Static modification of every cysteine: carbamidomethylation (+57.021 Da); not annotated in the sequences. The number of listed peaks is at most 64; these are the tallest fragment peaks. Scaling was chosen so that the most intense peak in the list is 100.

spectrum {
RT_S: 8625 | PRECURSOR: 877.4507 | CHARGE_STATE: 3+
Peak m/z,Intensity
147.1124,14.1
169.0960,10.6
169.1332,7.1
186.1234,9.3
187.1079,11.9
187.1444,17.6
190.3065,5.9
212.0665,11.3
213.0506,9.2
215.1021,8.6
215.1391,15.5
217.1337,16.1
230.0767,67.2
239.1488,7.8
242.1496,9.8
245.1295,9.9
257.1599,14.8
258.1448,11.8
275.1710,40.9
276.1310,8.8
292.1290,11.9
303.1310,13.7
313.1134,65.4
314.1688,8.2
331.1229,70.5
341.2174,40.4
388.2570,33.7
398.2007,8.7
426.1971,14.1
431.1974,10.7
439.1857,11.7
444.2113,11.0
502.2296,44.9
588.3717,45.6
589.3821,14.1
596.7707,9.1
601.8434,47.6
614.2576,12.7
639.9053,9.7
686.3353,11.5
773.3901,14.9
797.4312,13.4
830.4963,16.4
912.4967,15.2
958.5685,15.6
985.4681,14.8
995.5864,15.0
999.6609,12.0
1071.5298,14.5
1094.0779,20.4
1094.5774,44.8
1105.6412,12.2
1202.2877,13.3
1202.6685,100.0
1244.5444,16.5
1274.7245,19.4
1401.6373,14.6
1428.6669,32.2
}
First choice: DNTLTDFSGLGTLAPFQEISIIQK and a sodium ion in place of a proton (+21.982 Da), position not fixed by the fragments
Probability correct: 90%
Protein match: Outer membrane beta-barrel domain-containing protein (B9G79_14355, A0A1Z3NAZ9) | Protein positions: 63-86 | Species: Bdellovibrio bacteriovorus | Neutral mass: 2629.330 Da
Peak assignments: y1 = 147.11, internal-AP = 169.10, internal-TL-CO = 187.14, b2-H2O = 212.07, b2-NH3 = 213.05, internal-TL = 215.14, internal-PF-CO = 217.13, b2 = 230.08, internal-IQ = 242.15, internal-PF = 245.13, y2-H2O = 257.16, y2-NH3 = 258.14, y2 = 275.17, internal-FSG = 292.13, a3 = 303.13, b3-H2O = 313.11, b3 = 331.12, y3 = 388.26, b4-H2O = 426.20, b4 = 444.21, internal-PFQE = 502.23, y5 = 588.37, y10 2+ = 601.84, y7 = 830.50, y8 = 958.57, y20 2+ = 1094.08, y20 2+ M+1 = 1094.58, y9 = 1105.64, y10 = 1202.67, b12 = 1244.54, b14 = 1428.67

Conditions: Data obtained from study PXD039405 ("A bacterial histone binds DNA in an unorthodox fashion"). The sample: organism: Bdellovibrio bacteriovorus; material: cells; extract: whole cell extract; method: Q Exactive, HCD, 120 min gradient. The sample was digested using trypsin. Fragment ions were generated by HCD.